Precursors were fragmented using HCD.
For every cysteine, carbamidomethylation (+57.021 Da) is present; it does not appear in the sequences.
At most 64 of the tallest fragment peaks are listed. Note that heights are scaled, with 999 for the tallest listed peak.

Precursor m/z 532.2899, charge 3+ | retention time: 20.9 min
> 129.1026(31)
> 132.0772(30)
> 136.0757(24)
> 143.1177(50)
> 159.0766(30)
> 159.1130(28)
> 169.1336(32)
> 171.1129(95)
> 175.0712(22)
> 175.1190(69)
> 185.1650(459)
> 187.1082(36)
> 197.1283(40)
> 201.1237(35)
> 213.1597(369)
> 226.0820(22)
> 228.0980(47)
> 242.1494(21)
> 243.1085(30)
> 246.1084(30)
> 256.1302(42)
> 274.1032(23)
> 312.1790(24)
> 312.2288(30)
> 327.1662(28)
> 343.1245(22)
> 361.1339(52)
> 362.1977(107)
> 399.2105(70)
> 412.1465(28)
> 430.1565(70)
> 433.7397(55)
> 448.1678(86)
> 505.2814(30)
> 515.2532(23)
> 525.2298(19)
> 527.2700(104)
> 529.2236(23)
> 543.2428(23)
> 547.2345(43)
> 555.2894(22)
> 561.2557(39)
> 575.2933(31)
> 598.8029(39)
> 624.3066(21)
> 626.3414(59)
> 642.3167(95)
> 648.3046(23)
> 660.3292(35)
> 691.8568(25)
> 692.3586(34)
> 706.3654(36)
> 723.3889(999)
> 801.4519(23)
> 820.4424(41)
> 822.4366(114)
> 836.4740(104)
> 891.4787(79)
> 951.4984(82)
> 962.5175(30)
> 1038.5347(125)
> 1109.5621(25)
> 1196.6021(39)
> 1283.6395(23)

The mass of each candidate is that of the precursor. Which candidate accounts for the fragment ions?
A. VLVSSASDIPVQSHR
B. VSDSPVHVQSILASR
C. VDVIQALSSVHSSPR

A
Number of matched b and y ions: 19 for A, 3 for B and 2 for C.

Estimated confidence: 0.99
Peak assignments: 175.1190 y1 +R, 312.1790 y2 +H, 399.2105 y3 +S, 527.2700 y4 +Q, 626.3414 y5 +V, 723.3889 y6 +P, 362.1977 y6^2, 836.4740 y7 +I, 951.4984 y8 +D, 1038.5347 y9 +S, 1109.5621 y10 +A, 555.2894 y10^2, 1196.6021 y11 +S, 598.8029 y11^2, 1283.6395 y12 +S, 642.3167 y12^2, 691.8568 y13^2 +V, 213.1597 b2 +VL, 312.2288 b3 +V, 706.3654 y6-17, 185.1650 a2, 159.0766 int(SA), 159.1130 int(VS-28), 169.1336 int(PV-28), 175.0712 int(SS), 187.1082 int(VS), 197.1283 int(PV), 228.0980 int(SSA-18), 246.1084 int(SSA), 274.1032 int(ASD), 361.1339 int(SASD), 692.3586 y13^2 M+1